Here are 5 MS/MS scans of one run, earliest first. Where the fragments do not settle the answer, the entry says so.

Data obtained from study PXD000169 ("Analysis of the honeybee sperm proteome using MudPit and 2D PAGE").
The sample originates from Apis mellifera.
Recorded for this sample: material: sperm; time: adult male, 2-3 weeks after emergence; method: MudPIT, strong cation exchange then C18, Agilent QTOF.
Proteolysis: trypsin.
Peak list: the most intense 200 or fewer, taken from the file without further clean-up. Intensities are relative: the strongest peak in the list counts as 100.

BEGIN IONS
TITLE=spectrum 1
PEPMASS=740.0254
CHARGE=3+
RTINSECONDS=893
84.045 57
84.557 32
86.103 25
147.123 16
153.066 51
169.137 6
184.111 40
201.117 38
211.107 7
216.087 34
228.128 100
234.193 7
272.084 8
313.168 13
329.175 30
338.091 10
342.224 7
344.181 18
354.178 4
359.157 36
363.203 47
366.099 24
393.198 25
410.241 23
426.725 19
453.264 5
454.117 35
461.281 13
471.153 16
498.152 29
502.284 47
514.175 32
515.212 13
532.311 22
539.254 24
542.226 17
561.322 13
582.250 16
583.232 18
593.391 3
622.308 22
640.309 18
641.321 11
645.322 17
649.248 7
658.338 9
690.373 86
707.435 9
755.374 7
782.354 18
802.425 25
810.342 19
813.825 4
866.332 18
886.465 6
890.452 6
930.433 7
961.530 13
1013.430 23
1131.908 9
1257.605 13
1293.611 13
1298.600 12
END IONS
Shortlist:
#1 QVISETLNEQDAAESAAVQSK, 0.90
Peak labels: 461.28 (y4); 532.31 (y5); 690.37 (y7); 890.45 (y9); 961.53 (y10); 228.13 (b2); 658.34 (b6); 1257.61 (b11); 344.18 (y3-H2O); 802.43 (y8-NH3); 930.43 (y18-H2O++); 211.11 (b2-NH3); 410.24 (b4-H2O); 640.31 (b6-H2O); 641.32 (b6-NH3); 359.16 (internal AAES); 84.05 (immonium E-H2O)

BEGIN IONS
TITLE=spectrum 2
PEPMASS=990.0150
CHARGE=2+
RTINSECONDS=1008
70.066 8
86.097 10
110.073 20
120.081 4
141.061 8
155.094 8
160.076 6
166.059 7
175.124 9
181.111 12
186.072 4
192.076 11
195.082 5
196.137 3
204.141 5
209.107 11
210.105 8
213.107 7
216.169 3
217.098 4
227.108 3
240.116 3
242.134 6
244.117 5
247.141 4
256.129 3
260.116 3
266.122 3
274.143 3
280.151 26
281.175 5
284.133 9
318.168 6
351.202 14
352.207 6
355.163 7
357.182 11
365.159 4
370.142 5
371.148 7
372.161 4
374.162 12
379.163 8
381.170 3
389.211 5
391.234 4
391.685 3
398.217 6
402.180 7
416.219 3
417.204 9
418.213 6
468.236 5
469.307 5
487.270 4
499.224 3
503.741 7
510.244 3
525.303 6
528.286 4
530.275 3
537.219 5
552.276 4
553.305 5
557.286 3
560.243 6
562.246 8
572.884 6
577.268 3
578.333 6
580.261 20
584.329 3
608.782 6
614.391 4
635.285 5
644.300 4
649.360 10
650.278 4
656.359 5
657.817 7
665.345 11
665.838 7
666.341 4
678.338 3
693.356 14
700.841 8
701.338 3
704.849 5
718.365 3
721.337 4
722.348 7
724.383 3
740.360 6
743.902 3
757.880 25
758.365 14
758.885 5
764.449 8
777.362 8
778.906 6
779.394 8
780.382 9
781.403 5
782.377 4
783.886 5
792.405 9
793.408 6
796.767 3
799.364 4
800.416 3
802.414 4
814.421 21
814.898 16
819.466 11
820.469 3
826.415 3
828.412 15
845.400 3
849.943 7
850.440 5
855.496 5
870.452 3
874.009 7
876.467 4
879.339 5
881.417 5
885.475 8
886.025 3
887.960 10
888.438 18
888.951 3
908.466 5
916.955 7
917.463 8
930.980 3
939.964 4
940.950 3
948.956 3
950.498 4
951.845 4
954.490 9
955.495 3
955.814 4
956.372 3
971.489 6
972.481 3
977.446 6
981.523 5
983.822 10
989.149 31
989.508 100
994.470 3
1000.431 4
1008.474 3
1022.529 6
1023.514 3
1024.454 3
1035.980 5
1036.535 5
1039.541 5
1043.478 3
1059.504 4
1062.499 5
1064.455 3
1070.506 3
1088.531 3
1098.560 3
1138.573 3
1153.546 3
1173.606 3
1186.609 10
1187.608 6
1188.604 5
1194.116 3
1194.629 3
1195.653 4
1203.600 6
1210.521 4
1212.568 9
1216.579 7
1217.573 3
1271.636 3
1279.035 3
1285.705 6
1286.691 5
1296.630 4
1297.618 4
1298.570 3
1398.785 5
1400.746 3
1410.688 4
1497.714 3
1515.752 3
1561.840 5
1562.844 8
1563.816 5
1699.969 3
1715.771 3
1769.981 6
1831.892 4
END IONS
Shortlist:
#1 AHAHYIVTEHGIANLFGK at M+1, 0.99
Peak labels: 204.14 (y2); 351.20 (y3); 578.33 (y5); 649.36 (y6); 819.47 (y8); 1186.61 (y11); 1285.71 (y12); 1398.79 (y13); 1561.84 (y14); 781.40 (y14++); 849.94 (y15++); 1769.98 (y16); 885.48 (y16++); 209.11 (b2); 280.15 (b3); 417.20 (b4); 580.26 (b5); 693.36 (b6); 792.41 (b7); 1022.53 (b9); 1216.58 (b11); 608.78 (b11++); 665.35 (b12++); 1400.75 (b13); 700.84 (b13++); 757.88 (b14++); 814.42 (b15++); 887.96 (b16++); 1831.89 (b17); 876.47 (y16-H2O++); 562.25 (b5-H2O); 656.36 (b12-H2O++); 1497.71 (b14-NH3); 181.11 (a2); 389.21 (a4); 552.28 (a5); 1188.60 (a11); 989.51 (precursor++); 372.16 (internal AHY); 86.10 (immonium L/I); 110.07 (immonium H); 120.08 (immonium F); 352.21 (y3 isotope); 665.84 (b12++ isotope); 666.34 (b12++ 2nd isotope); 701.34 (b13++ isotope); 793.41 (b7 isotope); 820.47 (y8 isotope); 850.44 (y15++ isotope); 1187.61 (y11 isotope); 1217.57 (b11 isotope); 1286.69 (y12 isotope); 1562.84 (y14 isotope)

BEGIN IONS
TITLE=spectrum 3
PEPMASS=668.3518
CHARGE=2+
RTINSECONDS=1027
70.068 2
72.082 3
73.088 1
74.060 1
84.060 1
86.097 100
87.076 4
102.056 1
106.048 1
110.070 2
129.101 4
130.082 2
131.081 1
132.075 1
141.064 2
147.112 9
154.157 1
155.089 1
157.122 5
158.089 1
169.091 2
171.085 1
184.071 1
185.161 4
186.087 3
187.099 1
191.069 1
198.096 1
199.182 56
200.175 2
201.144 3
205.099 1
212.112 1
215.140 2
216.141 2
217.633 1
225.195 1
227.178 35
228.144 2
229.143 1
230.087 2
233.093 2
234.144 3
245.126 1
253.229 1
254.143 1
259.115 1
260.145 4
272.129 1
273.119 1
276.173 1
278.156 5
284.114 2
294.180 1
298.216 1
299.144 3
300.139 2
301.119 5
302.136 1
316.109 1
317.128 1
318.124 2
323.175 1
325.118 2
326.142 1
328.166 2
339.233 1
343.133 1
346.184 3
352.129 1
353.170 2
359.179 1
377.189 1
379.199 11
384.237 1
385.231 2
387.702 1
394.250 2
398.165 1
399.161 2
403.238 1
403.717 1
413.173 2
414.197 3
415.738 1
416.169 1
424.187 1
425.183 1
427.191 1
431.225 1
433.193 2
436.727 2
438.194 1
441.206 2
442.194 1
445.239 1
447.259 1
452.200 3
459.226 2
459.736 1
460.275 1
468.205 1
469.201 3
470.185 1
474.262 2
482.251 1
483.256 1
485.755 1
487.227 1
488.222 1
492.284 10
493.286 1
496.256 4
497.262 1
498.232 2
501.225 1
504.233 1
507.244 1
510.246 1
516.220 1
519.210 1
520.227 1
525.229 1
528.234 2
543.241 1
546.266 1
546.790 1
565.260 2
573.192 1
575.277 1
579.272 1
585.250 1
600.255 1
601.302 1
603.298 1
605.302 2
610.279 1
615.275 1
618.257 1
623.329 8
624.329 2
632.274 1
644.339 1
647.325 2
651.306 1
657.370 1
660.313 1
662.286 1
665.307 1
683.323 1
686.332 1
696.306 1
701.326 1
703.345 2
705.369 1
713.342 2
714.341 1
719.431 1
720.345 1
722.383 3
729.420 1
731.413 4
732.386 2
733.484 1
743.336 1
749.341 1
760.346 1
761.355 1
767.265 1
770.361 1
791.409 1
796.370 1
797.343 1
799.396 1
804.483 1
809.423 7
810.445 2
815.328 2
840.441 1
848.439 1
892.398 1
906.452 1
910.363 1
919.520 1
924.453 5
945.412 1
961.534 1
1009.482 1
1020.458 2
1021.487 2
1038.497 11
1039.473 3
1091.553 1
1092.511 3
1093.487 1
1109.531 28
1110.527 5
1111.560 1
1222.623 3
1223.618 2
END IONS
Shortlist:
#1 ILANDSVMLTMK, 0.99
Peak labels: 147.11 (y1); 278.16 (y2); 379.20 (y3); 492.28 (y4); 623.33 (y5); 722.38 (y6); 809.42 (y7); 924.45 (y8); 1038.50 (y9); 1109.53 (y10); 1222.62 (y11); 227.18 (b2); 298.22 (b3); 129.10 (y1-H2O); 130.08 (y1-NH3); 260.15 (y2-H2O); 474.26 (y4-H2O); 605.30 (y5-H2O); 705.37 (y6-NH3); 791.41 (y7-H2O); 906.45 (y8-H2O); 1020.46 (y9-H2O); 1021.49 (y9-NH3); 1092.51 (y10-NH3); 546.27 (y10-H2O++); 603.30 (y11-NH3++); 394.25 (b4-H2O); 510.25 (b5-NH3); 199.18 (a2); 158.09 (internal AN-CO); 186.09 (internal AN); 205.10 (internal TM-CO); 215.14 (internal LT); 233.09 (internal TM); 301.12 (internal AND); 302.14 (internal DSV); 328.17 (internal MLT-H2O); 346.18 (internal MLT); 414.20 (internal LAND); 431.23 (internal SVML); 72.08 (immonium V); 74.06 (immonium T); 86.10 (immonium L/I); 493.29 (y4 isotope); 624.33 (y5 isotope); 1110.53 (y10 isotope); 1223.62 (y11 isotope)

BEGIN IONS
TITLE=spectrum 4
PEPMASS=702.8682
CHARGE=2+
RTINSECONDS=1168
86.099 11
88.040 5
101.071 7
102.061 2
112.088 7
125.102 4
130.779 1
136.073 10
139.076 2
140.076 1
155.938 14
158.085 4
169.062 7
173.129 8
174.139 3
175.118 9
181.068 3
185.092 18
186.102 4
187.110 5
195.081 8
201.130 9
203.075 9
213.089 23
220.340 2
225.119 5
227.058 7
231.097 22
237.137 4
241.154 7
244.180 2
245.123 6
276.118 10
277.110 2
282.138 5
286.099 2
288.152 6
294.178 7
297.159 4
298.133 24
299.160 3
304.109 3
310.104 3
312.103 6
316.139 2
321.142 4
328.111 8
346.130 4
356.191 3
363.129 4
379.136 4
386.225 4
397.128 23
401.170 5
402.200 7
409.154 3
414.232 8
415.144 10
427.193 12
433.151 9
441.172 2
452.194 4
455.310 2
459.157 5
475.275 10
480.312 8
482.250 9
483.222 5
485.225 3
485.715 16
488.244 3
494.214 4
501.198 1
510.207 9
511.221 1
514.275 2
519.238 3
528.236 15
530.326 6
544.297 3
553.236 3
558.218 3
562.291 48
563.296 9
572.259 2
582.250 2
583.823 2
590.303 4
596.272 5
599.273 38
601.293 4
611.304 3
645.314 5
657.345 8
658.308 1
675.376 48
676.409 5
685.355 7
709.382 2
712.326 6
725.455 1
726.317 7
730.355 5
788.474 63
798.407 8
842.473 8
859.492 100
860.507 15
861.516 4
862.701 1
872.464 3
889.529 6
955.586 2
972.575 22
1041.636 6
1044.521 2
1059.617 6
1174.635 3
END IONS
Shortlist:
#1 ETDSLALLSNVSR, 0.99
Peak labels: 175.12 (y1); 475.28 (y4); 562.29 (y5); 675.38 (y6); 788.47 (y7); 859.49 (y8); 972.58 (y9); 1059.62 (y10); 530.33 (y10++); 1174.64 (y11); 231.10 (b2); 346.13 (b3); 433.15 (b4); 730.36 (b7); 1044.52 (b10); 245.12 (y2-NH3); 544.30 (y5-H2O); 657.35 (y6-H2O); 386.23 (y7-NH3++); 842.47 (y8-NH3); 213.09 (b2-H2O); 328.11 (b3-H2O); 415.14 (b4-H2O); 528.24 (b5-H2O); 599.27 (b6-H2O); 187.11 (internal VS); 286.10 (internal TDS-H2O); 304.11 (internal TDS); 414.23 (internal LSNV); 86.10 (immonium L/I); 88.04 (immonium D); 112.09 (immonium R-NH3); 563.30 (y5 isotope); 860.51 (y8 isotope); 861.52 (y8 2nd isotope)

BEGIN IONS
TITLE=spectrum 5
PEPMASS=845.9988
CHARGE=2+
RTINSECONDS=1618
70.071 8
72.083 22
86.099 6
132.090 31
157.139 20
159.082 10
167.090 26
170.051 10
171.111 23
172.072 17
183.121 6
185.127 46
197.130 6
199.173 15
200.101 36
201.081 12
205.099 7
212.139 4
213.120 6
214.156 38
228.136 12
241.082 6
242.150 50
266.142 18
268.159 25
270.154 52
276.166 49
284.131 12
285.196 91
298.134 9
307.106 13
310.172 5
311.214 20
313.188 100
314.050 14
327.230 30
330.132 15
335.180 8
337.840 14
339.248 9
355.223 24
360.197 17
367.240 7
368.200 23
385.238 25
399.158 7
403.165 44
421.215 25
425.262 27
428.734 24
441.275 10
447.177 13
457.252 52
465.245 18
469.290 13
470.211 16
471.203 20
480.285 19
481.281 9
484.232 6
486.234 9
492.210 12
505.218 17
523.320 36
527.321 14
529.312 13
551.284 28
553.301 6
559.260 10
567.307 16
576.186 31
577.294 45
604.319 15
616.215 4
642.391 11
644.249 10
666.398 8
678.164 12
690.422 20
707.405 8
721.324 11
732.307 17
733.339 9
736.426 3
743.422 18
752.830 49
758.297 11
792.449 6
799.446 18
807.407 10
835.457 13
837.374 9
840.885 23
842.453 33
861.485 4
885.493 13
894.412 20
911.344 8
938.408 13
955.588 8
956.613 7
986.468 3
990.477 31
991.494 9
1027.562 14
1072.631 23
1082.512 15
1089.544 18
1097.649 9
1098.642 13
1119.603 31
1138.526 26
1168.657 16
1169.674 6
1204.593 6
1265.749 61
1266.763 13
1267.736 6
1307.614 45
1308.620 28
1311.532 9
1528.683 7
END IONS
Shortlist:
#1 AIAGIPAAALVTPADVIK, 0.70
#2 GPGRPRKERPLGITR at M+1, 0.10
More than one sequence is compatible with the scan.
Peak labels (best match): 642.39 (y6); 743.42 (y7); 955.59 (y9); 1097.65 (y11); 1168.66 (y12); 1265.75 (y13); 185.13 (b2); 313.19 (b4); 523.32 (b6); 736.43 (b9); 457.25 (y4-NH3); 527.32 (y5-H2O); 469.29 (y9-H2O++); 157.14 (a2); 72.08 (immonium V); 1169.67 (y12 isotope); 1266.76 (y13 isotope)